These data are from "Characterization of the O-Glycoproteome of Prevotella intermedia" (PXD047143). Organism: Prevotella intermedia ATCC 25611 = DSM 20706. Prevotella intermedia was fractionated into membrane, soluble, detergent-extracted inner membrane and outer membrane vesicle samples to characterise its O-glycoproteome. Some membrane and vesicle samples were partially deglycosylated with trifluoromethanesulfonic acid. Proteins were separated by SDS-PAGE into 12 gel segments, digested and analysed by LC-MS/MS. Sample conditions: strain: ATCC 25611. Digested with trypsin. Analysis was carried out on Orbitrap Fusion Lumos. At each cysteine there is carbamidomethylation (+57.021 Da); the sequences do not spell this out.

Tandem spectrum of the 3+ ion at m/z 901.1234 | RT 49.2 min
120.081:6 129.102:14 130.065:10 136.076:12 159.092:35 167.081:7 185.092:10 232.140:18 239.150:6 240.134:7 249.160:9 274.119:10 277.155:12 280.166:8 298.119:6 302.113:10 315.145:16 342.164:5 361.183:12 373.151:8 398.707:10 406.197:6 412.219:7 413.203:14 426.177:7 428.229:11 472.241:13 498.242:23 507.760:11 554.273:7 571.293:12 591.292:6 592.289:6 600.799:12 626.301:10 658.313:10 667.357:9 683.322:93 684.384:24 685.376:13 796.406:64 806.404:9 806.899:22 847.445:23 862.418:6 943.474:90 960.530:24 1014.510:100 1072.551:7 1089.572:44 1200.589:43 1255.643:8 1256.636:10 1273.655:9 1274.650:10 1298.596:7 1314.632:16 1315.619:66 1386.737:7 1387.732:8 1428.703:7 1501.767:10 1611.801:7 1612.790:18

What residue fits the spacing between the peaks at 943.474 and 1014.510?
The two peaks differ by 71.036; this matches alanine (A), residue mass 71.037.

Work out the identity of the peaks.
{"232.140": "y2", "361.183": "y3", "498.242": "y4", "626.301": "y5", "683.322": "y6", "342.164": "y6++", "796.406": "y7", "398.707": "y7++", "943.474": "y8", "472.241": "y8++", "1014.510": "y9", "507.760": "y9++", "1200.589": "y10", "600.799": "y10++", "1315.619": "y11", "658.313": "y11++", "1428.703": "y12", "1612.790": "y14", "806.899": "y14++", "571.293": "b4", "684.384": "b5", "847.445": "b6", "960.530": "b7", "1089.572": "b8", "1273.655": "b10", "1386.737": "b11", "1501.767": "b12", "592.289": "y10-NH3++", "1298.596": "y11-NH3", "862.418": "y15-H2O++", "239.150": "b2-H2O", "240.134": "b2-NH3", "120.081": "b2-H2O++", "554.273": "b4-NH3", "667.357": "b5-NH3", "1072.551": "b8-NH3", "1255.643": "b10-H2O", "1256.636": "b10-NH3", "167.081": "internal PS-H2O", "185.092": "internal PS", "249.160": "internal IY-CO", "274.119": "internal N[Deamidated]W-CO", "277.155": "internal IY", "302.113": "internal N[Deamidated]W", "315.145": "internal QW", "373.151": "internal N[Deamidated]WA", "406.197": "internal YIE", "413.203": "internal PSIN[Deamidated]", "428.229": "internal WQI", "591.292": "internal WQIY", "136.076": "immonium Y", "159.092": "immonium W", "1274.650": "b10 isotope", "1387.732": "b11 isotope"}

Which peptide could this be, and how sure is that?
1. KQWQIYIEPSIN[Deamidated]WAFLGQHEGR (almost certain)